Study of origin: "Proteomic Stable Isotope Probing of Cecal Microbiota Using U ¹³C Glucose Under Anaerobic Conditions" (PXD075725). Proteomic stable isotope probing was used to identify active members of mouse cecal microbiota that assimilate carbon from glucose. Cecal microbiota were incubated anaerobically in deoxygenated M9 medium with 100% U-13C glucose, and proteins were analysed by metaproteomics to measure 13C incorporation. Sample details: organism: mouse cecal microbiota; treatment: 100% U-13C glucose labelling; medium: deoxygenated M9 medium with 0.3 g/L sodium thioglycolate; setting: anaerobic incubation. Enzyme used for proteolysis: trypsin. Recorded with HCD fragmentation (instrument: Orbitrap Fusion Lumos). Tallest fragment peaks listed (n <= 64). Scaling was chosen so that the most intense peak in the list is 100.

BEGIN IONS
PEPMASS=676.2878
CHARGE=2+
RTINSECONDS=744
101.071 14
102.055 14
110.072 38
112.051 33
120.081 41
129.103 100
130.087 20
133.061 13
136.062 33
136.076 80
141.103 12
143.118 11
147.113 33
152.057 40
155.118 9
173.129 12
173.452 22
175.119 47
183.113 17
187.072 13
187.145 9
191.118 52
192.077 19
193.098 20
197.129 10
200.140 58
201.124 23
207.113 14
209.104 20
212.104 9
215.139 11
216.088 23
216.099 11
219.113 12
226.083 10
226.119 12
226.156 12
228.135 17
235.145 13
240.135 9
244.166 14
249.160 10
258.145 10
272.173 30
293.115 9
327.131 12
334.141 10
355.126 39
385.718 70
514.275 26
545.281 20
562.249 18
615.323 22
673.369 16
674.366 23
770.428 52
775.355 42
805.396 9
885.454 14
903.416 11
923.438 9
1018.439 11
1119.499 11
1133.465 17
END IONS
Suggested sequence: AFDDQC[+57.0215]TGANPR
Chance of being right: 0.99
Alternatives: -
Modifications: carbamidomethylation on C6 | Molecular formula: C54H82N18O21S | Theoretical neutral mass: 1350.5623 Da | Precursor error: -0.9 ppm | Cleavages seen: 8 of 11 | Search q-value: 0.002 | Cleavage: one end was not made by the enzyme
Explained peaks: imm Q at 101.07, imm F at 120.08, y1 at 175.12, a2 at 191.12, b2 at 219.11, y2 at 272.17, b3 at 334.14, y5 at 514.28, y6 at 615.32, y7 at 775.36, y8 at 903.42, y9 at 1018.44, y10 at 1133.47